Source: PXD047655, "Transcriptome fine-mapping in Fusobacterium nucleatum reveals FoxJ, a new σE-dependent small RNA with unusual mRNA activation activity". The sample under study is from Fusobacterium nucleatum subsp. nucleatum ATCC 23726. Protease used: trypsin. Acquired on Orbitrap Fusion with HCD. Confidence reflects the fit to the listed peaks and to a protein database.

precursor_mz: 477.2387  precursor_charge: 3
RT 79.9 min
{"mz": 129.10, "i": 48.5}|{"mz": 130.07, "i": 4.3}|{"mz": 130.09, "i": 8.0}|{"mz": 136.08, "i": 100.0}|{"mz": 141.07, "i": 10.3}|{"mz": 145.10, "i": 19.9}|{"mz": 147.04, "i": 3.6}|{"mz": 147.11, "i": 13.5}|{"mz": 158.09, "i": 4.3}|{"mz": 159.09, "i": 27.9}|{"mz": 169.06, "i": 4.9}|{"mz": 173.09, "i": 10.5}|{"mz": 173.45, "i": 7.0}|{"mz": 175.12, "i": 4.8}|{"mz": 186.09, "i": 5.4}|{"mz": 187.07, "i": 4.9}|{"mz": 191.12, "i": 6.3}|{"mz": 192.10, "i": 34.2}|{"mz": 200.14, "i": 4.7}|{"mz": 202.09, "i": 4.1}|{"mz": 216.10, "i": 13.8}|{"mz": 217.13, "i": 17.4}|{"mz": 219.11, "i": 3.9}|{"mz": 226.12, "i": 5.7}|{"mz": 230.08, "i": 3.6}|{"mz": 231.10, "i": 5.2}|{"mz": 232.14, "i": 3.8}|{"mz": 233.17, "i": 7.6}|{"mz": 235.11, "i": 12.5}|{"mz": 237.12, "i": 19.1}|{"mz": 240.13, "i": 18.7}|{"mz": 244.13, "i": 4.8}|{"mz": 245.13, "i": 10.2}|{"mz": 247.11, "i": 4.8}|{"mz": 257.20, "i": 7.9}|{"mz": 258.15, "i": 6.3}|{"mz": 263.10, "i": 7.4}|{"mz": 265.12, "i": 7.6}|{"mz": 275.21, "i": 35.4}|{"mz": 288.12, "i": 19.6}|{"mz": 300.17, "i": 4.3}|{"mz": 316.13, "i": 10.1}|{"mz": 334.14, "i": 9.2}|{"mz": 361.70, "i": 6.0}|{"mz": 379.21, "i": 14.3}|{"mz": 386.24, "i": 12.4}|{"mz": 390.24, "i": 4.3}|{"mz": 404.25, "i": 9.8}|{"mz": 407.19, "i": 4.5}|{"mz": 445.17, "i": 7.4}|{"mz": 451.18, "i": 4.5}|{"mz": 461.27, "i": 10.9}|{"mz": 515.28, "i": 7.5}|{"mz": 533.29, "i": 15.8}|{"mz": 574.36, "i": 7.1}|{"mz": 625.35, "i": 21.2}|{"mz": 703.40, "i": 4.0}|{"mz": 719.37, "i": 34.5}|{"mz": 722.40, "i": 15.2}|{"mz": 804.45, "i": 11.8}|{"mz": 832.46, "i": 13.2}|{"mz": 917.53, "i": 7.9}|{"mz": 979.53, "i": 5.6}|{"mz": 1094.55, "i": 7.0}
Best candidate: YTADFLWEEKK
Conf.: 99%
Bond coverage: 9 of 10 | Protein match: Fructose-bisphosphate aldolase class 1 (fda, Q8RGH3) | Species: Fusobacterium nucleatum | Order not shown by the fragments: Y1-T2
Interpreted peaks:
136.08,imm. Y
129.10,y1-H2O
275.21,y2
719.37,y5
159.09,imm. W
145.10,internal-TA-CO
288.12,internal-TAD
237.12,a2
533.29,y4
147.11,y1
832.46,y6
235.11,internal-DF-CO
386.24,y3-H2O
173.09,internal-TA
316.13,internal-WE
404.25,y3
334.14,internal-ADF
130.09,y1-NH3
257.20,y2-H2O
265.12,b2
515.28,y4-H2O
263.10,internal-DF
445.17,internal-WEE
1094.55,y8
258.15,y4-H2O++
979.53,y7
187.07,internal-AD
247.11,b2-H2O
451.18,b4
300.17,internal-LW